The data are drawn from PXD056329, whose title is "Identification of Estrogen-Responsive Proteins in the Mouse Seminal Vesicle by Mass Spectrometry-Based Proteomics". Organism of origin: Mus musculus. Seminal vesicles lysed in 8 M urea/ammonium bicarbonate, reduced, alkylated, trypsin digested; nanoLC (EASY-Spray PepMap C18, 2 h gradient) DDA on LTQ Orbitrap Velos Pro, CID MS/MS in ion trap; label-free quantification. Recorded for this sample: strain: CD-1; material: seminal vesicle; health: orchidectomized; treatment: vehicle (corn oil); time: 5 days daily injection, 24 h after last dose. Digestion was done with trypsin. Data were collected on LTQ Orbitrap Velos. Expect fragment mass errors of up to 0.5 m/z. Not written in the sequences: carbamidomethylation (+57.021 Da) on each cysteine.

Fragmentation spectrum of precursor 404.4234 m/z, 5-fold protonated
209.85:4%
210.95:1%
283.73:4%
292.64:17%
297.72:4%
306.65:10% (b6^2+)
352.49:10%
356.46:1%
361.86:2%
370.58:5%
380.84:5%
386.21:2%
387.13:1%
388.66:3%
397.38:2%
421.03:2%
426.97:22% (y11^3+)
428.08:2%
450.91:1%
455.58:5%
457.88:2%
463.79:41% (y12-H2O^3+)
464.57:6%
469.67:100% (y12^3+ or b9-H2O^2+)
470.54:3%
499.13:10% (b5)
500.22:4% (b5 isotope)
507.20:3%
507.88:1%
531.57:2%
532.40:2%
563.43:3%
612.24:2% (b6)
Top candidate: AKLDALQDTGMNHHLLLK - very strong
Modified residues: none | Formula: C88H148N26O26S | Precursor error: +1.4 ppm | Explained intensity: 66% | Bond coverage: 3 of 17 | Taxon: Mus musculus